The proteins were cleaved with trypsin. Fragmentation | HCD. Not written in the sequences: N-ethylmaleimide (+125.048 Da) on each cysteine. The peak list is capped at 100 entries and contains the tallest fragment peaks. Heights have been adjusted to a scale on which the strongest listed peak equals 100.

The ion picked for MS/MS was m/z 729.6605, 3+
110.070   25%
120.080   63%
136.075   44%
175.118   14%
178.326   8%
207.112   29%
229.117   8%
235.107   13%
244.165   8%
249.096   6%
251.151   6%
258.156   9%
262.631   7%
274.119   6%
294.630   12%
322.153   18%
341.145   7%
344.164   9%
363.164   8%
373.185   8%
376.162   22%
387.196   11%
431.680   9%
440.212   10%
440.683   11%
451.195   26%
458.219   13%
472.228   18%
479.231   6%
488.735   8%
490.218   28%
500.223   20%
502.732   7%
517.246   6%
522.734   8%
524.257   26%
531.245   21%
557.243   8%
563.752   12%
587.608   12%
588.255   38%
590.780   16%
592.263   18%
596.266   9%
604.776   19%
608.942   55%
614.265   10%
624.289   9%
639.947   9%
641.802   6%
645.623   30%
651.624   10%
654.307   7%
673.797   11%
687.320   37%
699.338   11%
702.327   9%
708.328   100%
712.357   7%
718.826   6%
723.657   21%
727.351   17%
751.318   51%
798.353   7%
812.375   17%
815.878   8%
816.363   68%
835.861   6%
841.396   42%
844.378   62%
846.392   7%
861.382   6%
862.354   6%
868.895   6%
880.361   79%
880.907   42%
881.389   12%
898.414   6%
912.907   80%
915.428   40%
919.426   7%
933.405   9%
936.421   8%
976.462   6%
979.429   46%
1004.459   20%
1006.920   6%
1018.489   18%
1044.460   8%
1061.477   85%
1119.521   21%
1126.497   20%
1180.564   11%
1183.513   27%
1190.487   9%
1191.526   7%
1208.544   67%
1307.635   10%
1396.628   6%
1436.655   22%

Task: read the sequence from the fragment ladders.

For precursor m/z 729.6605 and charge 3+: neutral mass 2185.960 Da.

y ladder as read from the C-terminus, with water plus a proton (19.018) as the base:
y1 175.118: +156.100 = R
y2 322.153: +147.035 = M(+15.99)
y3 451.195: +129.042 = E
y4 588.255: +137.060 = H
y5 751.318: +163.063 = Y
y6 880.361: +129.043 = E
y7 979.429: +99.068 = V
y8 1126.497: +147.068 = F
y9 1183.513: +57.016 = G
How far from the last y ion to MH+? 1003.45 = a gap, left open

The b-ion series, read from the N-terminus, with a start of 1.007 (one proton):
b2 235.107: +234.100 = perhaps A + Y, or F + S, or H + P (order unknown)
b3 363.164: +128.057 = Q
b4 500.223: +137.059 = H
b5 557.243: +57.020 = G
b6 614.265: +57.022 = G
b7 727.351: +113.086 = L/I
b8 841.396: +114.045 = N
b9 1004.459: +163.063 = Y
b10 1061.477: +57.018 = G
b11 1208.544: +147.067 = F
b13 1436.655: +228.111 = perhaps D + L/I, or E + V, or M + P (order unknown)

Combined: {234.100}QHGGLNYGFVEYHEM(+15.99)R. These steps give only the mass of each gap. I and L are not distinguished.

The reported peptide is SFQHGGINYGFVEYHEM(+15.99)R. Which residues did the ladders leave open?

- SF: calculated 234.100, observed 234.100
Whole peptide: calculated 2185.964 Da, measured 2185.960.

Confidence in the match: almost certain
Peak assignments: 110.07 is H immonium; 120.08 is F immonium; 136.08 is Y immonium; 175.12 is y1; 207.11 is a2; 229.12 is int VE; 235.11 is b2; 258.16 is y2-CH4SO; 262.63 is y4-CH4SO(2+); 294.63 is y4(2+); 322.15 is y2; 344.16 is y5-CH4SO(2+); 363.16 is b3; 376.16 is y5(2+); 387.20 is y3-CH4SO; 431.68 is y6-H2O(2+); 440.68 is y6(2+); 451.20 is y3; 458.22 is y7-CH4SO(2+); 472.23 is a4; 490.22 is y7(2+); 500.22 is b4; 502.73 is b9(2+); 522.73 is b10-NH3(2+); 524.26 is y4-CH4SO; 531.25 is b10(2+); 557.24 is b5; 563.75 is y8(2+); 588.26 is y4; 592.26 is y9(2+); 604.78 is b11(2+); 608.94 is y15(3+); 614.27 is b6; 651.62 is y16(3+); 654.31 is b12(2+); 673.80 is y10(2+); 687.32 is y5-CH4SO; 708.33 is parent-CH4SO(3+); 718.83 is b13(2+); 723.66 is parent-H2O(3+); 727.35 is b7; 751.32 is y5; 812.38 is y14-CH4SO(2+); 816.36 is y6-CH4SO; 835.86 is y14-NH3(2+); 841.40 is b8; 844.38 is y14(2+); 862.35 is y6-H2O; 868.90 is b15(2+); 880.36 is y6; 880.91 is y15-CH4SO(2+); 912.91 is y15(2+); 915.43 is y7-CH4SO; 933.41 is b16(2+); 976.46 is a9; 979.43 is y7; 1004.46 is b9; 1006.92 is b17(2+); 1044.46 is b10-NH3; 1061.48 is b10; 1119.52 is y9-CH4SO; 1126.50 is y8; 1183.51 is y9; 1191.53 is b11-NH3; 1208.54 is b11; 1396.63 is y11-CH4SO; 1436.66 is b13